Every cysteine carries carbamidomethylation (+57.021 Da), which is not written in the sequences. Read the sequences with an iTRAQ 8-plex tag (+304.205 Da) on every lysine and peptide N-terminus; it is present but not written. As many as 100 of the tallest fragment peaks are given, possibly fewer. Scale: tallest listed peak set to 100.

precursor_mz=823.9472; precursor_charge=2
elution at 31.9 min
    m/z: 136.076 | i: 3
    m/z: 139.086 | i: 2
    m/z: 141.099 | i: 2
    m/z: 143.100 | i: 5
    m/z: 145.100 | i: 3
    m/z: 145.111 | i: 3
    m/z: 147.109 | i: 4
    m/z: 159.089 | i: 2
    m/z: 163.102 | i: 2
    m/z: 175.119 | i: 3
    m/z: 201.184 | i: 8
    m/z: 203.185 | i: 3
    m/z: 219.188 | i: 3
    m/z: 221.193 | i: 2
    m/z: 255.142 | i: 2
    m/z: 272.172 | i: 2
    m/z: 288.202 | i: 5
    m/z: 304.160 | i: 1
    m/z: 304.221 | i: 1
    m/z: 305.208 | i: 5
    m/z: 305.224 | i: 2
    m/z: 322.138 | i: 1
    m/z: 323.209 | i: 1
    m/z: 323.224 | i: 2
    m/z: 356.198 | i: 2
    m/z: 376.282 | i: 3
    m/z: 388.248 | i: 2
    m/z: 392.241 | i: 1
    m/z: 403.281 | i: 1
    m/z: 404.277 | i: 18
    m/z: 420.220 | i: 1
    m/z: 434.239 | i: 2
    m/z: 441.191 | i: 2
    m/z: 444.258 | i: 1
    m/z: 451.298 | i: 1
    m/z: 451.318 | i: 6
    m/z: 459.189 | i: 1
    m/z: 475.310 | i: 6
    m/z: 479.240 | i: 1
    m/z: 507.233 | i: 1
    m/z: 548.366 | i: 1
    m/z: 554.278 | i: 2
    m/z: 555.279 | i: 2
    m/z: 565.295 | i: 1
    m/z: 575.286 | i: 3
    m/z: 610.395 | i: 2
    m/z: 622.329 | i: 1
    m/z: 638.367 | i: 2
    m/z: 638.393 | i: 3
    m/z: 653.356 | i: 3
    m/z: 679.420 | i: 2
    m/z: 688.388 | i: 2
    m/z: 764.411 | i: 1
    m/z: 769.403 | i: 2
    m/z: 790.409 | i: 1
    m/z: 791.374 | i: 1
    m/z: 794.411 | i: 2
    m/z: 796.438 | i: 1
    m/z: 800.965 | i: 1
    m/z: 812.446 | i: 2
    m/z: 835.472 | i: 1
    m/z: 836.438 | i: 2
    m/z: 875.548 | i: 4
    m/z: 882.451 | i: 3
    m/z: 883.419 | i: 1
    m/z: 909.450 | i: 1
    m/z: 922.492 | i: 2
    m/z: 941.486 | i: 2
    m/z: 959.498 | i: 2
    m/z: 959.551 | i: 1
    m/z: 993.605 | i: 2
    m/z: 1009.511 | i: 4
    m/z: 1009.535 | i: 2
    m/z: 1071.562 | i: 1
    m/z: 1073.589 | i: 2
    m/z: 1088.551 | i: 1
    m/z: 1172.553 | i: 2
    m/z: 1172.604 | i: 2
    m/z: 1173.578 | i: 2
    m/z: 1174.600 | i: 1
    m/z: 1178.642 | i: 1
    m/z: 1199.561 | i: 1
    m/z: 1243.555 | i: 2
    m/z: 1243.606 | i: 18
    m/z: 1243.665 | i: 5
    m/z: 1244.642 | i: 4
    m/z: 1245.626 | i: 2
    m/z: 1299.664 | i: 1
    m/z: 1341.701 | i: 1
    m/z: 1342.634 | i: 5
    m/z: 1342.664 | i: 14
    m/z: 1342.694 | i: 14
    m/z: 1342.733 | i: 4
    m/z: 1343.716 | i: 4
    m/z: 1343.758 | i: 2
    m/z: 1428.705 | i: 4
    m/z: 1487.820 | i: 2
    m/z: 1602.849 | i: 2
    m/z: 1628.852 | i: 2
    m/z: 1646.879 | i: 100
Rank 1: VAYSSFLMATPR, 0.99
Elemental formula: C68[13C]7H119N18[15N]O20S
Mass error: -0.4 ppm
Intensity explained: 47%
Backbone bonds with an ion: 10 of 11
Neutral mass: 1645.880 Da
Residues the ladder does not order: A9-T10
Annotation:
precursor	1646.879
y11	1243.606
b1	404.277
b2	475.310
y9	1009.511
Imm-Y	136.076
a1	376.282
y5	575.286
b3	638.393
y1	175.119
y2	272.172
y2-NH3	255.142
y8	922.492
y6	688.388
b5	812.446
a3	610.395
b6-H2O	941.486
b6	959.498
y3-NH3	356.198
y4	444.258
internal-AYS	322.138

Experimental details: Species sampled: Arachis hypogaea. Sample conditions: run type: fraction series; material: shell; extract: high-pH reversed-phase peptide fraction; itraq channels: mixed treatment conditions. The digesting enzyme was trypsin. Data were collected on TripleTOF 5600.